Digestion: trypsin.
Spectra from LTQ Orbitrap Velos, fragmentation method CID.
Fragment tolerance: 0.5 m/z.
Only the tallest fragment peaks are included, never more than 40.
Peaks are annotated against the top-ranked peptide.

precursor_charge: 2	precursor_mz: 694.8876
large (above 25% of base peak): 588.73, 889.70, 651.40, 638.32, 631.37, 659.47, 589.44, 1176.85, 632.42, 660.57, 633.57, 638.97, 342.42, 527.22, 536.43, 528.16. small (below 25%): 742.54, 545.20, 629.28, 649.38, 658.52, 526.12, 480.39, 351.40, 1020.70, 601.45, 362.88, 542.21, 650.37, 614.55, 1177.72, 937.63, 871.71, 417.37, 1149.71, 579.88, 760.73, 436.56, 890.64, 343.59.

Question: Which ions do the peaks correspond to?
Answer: y(6) 760.73, y(7) +E 889.70, y(10) +SSI 1176.85, y(10)^2+ 588.73, y(11)^2+ +V 638.32, b(6) 629.28, b(9) +QK[Label:13C(6)]E 1020.70, b(10) +E 1149.71, y(3)-18 351.40, y(4)-18 480.39, y(5)-18 614.55, y(6)-18 742.54, y(7)-18^2+ 436.56, a(6) 601.45, y(7) isotope 890.64, y(10) isotope 1177.72

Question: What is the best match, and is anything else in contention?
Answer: IVSSIEQK[Label:13C(6)]EESK[Label:13C(6)]
Confidence in the match: 99%

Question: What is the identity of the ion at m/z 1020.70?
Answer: It is b(9) at m/z 1020.70: the first 9 residues (IVSSIEQKE), charge 1+.

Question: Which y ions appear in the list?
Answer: y6, y7, y10 and y11.